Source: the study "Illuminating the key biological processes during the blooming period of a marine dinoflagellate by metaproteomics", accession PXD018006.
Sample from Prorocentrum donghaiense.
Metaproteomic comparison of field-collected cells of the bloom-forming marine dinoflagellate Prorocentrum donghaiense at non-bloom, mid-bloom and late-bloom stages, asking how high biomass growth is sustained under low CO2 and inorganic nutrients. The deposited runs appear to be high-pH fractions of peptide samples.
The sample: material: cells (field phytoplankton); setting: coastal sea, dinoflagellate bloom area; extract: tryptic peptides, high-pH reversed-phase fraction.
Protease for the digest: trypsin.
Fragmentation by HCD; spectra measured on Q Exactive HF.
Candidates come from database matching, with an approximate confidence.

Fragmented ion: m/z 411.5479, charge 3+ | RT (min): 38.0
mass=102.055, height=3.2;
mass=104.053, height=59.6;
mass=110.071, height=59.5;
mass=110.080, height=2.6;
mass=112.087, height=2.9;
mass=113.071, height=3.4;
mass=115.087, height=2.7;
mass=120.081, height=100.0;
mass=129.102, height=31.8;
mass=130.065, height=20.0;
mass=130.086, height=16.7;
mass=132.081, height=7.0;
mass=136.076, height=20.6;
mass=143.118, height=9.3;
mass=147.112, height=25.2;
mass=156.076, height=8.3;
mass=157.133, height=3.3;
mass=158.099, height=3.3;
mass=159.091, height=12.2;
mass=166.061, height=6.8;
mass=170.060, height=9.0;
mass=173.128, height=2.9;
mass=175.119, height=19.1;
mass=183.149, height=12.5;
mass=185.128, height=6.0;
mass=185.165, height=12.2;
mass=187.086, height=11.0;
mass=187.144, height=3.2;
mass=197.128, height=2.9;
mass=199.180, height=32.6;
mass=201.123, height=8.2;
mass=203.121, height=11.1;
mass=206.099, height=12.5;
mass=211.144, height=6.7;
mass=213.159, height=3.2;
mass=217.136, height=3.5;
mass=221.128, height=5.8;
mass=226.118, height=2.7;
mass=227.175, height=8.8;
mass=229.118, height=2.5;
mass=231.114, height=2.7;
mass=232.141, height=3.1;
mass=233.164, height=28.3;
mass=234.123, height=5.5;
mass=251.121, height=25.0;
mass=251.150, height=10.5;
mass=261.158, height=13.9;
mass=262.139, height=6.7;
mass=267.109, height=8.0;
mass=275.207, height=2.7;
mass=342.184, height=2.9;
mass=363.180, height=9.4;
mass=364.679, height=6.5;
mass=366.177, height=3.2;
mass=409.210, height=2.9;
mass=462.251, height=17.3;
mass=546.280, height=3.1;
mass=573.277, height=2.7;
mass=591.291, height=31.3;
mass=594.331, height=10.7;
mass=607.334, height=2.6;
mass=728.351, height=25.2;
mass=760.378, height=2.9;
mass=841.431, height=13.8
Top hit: MFIIHEVMGR (99%)
PTMs: none
Chemical formula: C55H89N15O13S2
Calculated monoisotopic mass: 1231.6206 Da
Intensity explained: 62%
Backbone bonds with an ion: 7 of 9
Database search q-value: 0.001
Protein match: Phosphofructokinase domain-containing protein (PCOR1329_LOCUS20367, A0ABN9RGM1)
Position in protein: 175-184
Annotated peaks: 120.081: imm. F, 104.053: imm. M, 110.071: imm. H, 199.180: internal II-CO, 591.291: y5, 233.164: internal FI-CO, 728.351: y6, 251.121: a2, 175.119: y1, 462.251: y4, 261.158: internal FI, 841.431: y7, 203.121: internal VM-CO, 251.150: internal IH, 363.180: y3, 227.175: internal II, 201.123: internal EV-CO, 267.109: internal HE, 364.679: y6++, 366.177: internal HEV, 102.055: imm. E, 232.141: y2, 112.087: imm. R-NH3, 231.114: internal VM, 573.277: y5-H2O, 229.118: internal EV